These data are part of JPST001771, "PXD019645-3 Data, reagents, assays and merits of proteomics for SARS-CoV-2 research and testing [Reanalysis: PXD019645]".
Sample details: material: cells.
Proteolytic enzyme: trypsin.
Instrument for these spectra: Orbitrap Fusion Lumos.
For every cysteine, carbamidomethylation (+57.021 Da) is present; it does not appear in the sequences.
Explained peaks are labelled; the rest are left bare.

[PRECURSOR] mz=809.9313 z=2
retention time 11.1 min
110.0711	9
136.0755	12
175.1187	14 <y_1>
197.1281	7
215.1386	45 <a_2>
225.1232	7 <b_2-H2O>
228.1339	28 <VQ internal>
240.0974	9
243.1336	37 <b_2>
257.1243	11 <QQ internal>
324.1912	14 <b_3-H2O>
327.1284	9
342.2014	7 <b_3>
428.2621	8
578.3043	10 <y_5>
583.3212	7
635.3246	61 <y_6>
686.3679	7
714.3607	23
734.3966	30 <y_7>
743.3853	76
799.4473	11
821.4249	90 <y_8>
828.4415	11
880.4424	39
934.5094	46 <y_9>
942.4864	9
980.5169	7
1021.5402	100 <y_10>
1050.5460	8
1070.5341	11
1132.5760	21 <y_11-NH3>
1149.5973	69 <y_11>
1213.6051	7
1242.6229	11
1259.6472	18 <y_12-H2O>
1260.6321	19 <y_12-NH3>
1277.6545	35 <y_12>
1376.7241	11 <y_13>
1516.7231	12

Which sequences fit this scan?
EIVQQSLSVGNFAAR
Confidence: very high, 99%